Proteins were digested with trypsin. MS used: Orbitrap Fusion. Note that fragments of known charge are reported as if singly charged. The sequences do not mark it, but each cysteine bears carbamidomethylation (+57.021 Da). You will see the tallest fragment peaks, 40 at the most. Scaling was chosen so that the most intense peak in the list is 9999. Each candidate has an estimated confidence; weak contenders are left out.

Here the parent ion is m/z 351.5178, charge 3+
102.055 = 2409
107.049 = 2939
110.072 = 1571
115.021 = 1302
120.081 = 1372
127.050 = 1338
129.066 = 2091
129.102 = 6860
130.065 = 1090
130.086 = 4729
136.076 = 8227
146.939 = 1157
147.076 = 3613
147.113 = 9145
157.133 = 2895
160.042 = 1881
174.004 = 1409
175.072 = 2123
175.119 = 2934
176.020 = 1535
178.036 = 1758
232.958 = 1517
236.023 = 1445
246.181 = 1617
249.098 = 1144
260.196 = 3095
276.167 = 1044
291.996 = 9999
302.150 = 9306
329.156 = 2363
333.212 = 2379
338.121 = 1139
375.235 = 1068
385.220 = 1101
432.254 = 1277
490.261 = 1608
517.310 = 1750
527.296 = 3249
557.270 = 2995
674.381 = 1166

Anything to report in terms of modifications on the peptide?
Negative.

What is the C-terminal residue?
Residue: lysine (K).

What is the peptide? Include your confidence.
GDRLDYSVK
Estimated confidence: 0.99

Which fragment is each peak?
y1-18 = 129.102, y1-17 = 130.086, imm. Y = 136.076, y1 = 147.113, y2 = 246.181, b3 = 329.156, y3 = 333.212, int(DRL) = 385.220, b5 = 557.270